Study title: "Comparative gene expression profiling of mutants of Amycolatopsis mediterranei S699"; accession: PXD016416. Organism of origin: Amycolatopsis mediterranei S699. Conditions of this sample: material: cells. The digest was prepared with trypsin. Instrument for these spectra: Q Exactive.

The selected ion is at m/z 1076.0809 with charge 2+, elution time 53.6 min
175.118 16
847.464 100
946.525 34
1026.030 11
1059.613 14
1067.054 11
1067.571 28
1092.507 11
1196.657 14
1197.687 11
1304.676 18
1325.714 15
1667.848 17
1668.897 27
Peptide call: EVAALGGDIEHLVPAIVYER [0.90]
Formula: C97H155N25O30 | Theoretical neutral mass: 2150.1372 Da | Mass error: +4.7 ppm | Species: Amycolatopsis mediterranei
Assignments: y7 = 847.464 | y8 = 946.525 | precursor-NH3++ = 1067.571 | b13 = 1304.676 | y15 = 1667.848 | y1 = 175.118 | y11 = 1325.714 | y10 = 1196.657 | y9 = 1059.613 | precursor-H2O++ = 1067.054 | b11 = 1092.507